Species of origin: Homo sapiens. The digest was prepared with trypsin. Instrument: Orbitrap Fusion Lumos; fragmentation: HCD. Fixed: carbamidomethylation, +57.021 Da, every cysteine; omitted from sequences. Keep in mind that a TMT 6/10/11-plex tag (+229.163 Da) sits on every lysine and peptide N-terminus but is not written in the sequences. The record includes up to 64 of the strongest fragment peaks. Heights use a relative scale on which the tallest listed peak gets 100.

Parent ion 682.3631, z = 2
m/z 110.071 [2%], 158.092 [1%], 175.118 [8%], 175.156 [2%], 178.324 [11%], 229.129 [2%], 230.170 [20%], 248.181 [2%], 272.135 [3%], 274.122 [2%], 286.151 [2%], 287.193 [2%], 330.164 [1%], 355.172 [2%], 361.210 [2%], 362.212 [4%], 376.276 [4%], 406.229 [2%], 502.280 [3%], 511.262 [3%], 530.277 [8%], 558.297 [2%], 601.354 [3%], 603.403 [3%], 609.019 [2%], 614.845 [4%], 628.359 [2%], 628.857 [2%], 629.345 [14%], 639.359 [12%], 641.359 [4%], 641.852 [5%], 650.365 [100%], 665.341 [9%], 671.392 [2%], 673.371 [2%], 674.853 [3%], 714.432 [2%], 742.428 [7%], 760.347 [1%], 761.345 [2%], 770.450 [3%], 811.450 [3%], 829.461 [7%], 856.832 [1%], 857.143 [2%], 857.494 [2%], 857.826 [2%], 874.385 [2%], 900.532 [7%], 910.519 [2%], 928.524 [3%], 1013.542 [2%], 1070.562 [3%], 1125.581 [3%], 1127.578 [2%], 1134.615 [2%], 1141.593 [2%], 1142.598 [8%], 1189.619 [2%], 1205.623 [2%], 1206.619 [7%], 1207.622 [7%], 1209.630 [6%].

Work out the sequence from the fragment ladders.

Precursor: m/z 682.3631; charge: 2+; neutral mass: 1362.712 Da.

b series, read from the N-terminus, beginning at a proton (1.007):
b1 287.193: +286.186 = G with the terminal +229.16
b3 530.277: +243.084 = a gap that could be D + Q, or E + N, or G + W
b4 629.345: +99.068 = V
b5 742.428: +113.083 = L/I
b6 829.461: +87.033 = S
b7 928.524: +99.063 = V
b9 1189.619: +261.095 = a gap that could be C(+57.02) + T, or F + N, or M(+15.99) + N
From the final b ion to the full peptide (MH+, water subtracted): 156.09 = R

The steps fix G[gap 243.084]VLSV[gap 261.095]R, where a mass stands for residues that they leave open. L stands for leucine or isoleucine, which have the same mass.

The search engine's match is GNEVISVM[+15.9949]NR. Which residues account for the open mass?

- NE: calculated 243.086, observed 243.084
- M[+15.9949]N: calculated 261.078, observed 261.095
Total: 1362.713 Da calculated, 1362.712 Da from the precursor.

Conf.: 99%
Fragment ions:
| m/z | ion |
|---|---|
| 158.092 | y1-NH3 |
| 175.118 | y1 |
| 230.170 | whole tag |
| 272.135 | y2-NH3 |
| 287.193 | b1 |
| 502.280 | a3 |
| 530.277 | b3 |
| 558.297 | y5-CH4SO |
| 601.354 | a4 |
| 629.345 | b4 |
| 650.365 | precursor-CH4SO++ |
| 714.432 | a5 |
| 742.428 | b5 |
| 770.450 | y7-CH4SO |
| 811.450 | b6-H2O |
| 829.461 | b6 |
| 900.532 | a7 |
| 910.519 | b7-H2O |
| 928.524 | b7 |
| 1013.542 | y9-CH4SO |
| 1189.619 | b9 |